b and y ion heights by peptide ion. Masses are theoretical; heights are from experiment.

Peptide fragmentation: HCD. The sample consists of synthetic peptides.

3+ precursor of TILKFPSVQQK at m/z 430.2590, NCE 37
(147.113; 150) y1
(215.139; 250) b2
(275.171; 190) y2
(328.223; 30) b3
(343.695; 170) y6²⁺
(403.230; 210) y3
(456.318; 20) b4
(481.277; 30) y8²⁺
(502.298; 200) y4
(589.330; 270) y5
(603.386; 80) b5
(686.383; 999) y6
(833.452; 410) y7
(961.547; 40) y8

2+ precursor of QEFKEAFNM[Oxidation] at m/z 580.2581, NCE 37
(166.053; 999) y1
(258.108; 200) b2
(280.096; 500) y2
(405.177; 70) b3
(427.165; 90) y3
(497.735; 10) b8²⁺
(533.272; 20) b4
(662.314; 30) b5
(733.352; 70) b6
(755.339; 60) y6
(880.420; 50) b7
(902.408; 80) y7
(994.463; 20) b8
(1031.450; 10) y8

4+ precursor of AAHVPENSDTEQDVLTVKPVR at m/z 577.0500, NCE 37
(143.081; 10) b2
(175.119; 170) y1
(186.124; 20) y3²⁺
(238.634; 10) b5²⁺
(250.171; 40) y4²⁺
(274.187; 20) y2
(280.140; 999) b3
(303.156; 30) b6²⁺
(350.229; 120) y6²⁺
(360.177; 50) b7²⁺
(371.240; 609) y3
(379.209; 729) b4
(403.693; 20) b8²⁺
(406.771; 160) y7²⁺
(456.305; 130) y8²⁺
(476.262; 50) b5
(499.335; 460) y4
(511.731; 10) b10²⁺
(513.819; 140) y9²⁺
(577.848; 200) y10²⁺
(598.404; 320) y5
(605.304; 180) b6
(642.370; 100) y11²⁺
(692.893; 80) y12²⁺
(699.451; 699) y6
(719.347; 100) b7
(750.407; 30) y13²⁺
(806.379; 20) b8
(812.535; 569) y7
(850.944; 10) y15²⁺
(911.604; 170) y8
(921.406; 30) b9
(1026.631; 190) y9
(1154.689; 80) y10
(1283.732; 20) y11

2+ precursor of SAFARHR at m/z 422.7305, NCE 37
(159.076; 200) b2
(175.119; 999) y1
(306.145; 130) b3
(312.178; 210) y2
(343.696; 40) y5²⁺
(377.182; 40) b4
(379.214; 80) y6²⁺
(533.283; 340) b5
(670.342; 150) b6
(686.385; 40) y5

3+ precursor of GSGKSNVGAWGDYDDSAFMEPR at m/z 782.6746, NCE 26
(175.119; 160) y1
(272.172; 679) y2
(379.693; 70) b9²⁺
(401.214; 400) y3
(472.733; 100) b10²⁺
(531.252; 120) b6
(532.255; 509) y4
(558.757; 130) b12²⁺
(630.321; 330) b7
(640.289; 60) b13²⁺
(679.323; 899) y5
(687.342; 140) b8
(697.802; 100) b14²⁺
(750.360; 509) y6
(758.379; 999) b9
(794.822; 370) y13²⁺
(834.350; 80) b17²⁺
(837.392; 569) y7
(944.458; 250) b10
(952.419; 609) y8
(1001.480; 130) b11
(1067.446; 929) y9
(1116.507; 270) b12
(1230.510; 360) y10
(1345.536; 240) y11
(1402.558; 599) y12

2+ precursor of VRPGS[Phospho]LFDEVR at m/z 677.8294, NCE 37
(175.119; 619) y1
(256.177; 589) b2
(274.187; 999) y2
(403.230; 629) y3
(410.251; 30) b4
(518.257; 90) y4
(550.245; 30) y9²⁺
(665.325; 150) y5
(778.409; 210) y6
(952.429; 40) b8
(1081.471; 60) b9
(1099.482; 30) y9

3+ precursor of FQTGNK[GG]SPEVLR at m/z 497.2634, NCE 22
(175.119; 30) y1
(276.134; 250) b2
(288.203; 80) y2
(307.187; 390) y5²⁺
(350.703; 40) y6²⁺
(377.182; 40) b3
(387.271; 40) y3
(395.696; 30) b6²⁺
(439.212; 150) b7²⁺
(471.772; 50) y7²⁺
(487.738; 10) b8²⁺
(516.314; 60) y4
(528.793; 30) y8²⁺
(548.246; 50) b5
(557.304; 60) y9²⁺
(607.828; 659) y10²⁺
(613.367; 999) y5
(671.857; 30) y11²⁺
(700.399; 160) y6
(790.384; 30) b6
(877.416; 80) b7